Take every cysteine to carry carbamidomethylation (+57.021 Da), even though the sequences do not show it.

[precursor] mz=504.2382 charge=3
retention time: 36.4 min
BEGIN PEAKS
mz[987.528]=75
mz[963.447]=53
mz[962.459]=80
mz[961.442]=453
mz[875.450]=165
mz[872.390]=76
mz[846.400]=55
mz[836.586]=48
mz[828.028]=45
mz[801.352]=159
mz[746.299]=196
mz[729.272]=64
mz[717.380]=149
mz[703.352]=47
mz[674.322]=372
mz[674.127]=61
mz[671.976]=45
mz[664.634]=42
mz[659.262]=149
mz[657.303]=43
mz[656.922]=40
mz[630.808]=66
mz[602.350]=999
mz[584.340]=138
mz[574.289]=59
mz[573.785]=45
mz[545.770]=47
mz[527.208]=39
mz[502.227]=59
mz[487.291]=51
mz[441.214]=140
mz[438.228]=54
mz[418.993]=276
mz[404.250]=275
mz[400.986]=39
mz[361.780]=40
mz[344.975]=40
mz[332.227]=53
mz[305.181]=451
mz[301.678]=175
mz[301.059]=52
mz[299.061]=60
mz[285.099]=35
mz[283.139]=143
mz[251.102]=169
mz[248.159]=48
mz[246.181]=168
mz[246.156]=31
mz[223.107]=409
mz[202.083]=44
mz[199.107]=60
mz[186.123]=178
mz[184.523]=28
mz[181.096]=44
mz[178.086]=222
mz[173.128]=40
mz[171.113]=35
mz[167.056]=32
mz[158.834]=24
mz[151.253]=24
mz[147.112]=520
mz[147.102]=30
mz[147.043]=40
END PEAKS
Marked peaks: 147.112 (y1 +K), 248.159 (y2 +T), 305.181 (y3 +G), 404.250 (y4 +V), 602.350 (y6 +PT), 301.678 (y6 2+), 717.380 (y7 +D), 961.442 (y9 +N[Deamidated]E), 573.785 (y11 2+ +GK), 630.808 (y12 2+ +N), 674.322 (y13 2+ +S), 251.102 (b2 +YS), 487.291 (y5-H2O), 584.340 (y6-H2O), 223.107 (a2), 171.113 (int. PT-CO), 181.096 (int. PT-H2O), 186.123 (int. GK), 199.107 (int. PT), 202.083 (int. SN), 574.289 (y11 2+ 13C)
Leading candidate: YSNGKN[Deamidated]EDPTVGTK - 0.95
Chemical formula: C63H99N17O26
Monoisotopic mass: 1509.6947 Da
Error: -1.3 ppm
Order taken from the database: G4-K5, N6-E7, P9-T10

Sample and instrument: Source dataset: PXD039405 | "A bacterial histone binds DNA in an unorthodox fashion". Recorded for this sample: organism: Bdellovibrio bacteriovorus; material: cells; extract: whole cell extract; method: Q Exactive, HCD, 120 min gradient. Digestion protease: trypsin. Fragmentation technique: HCD.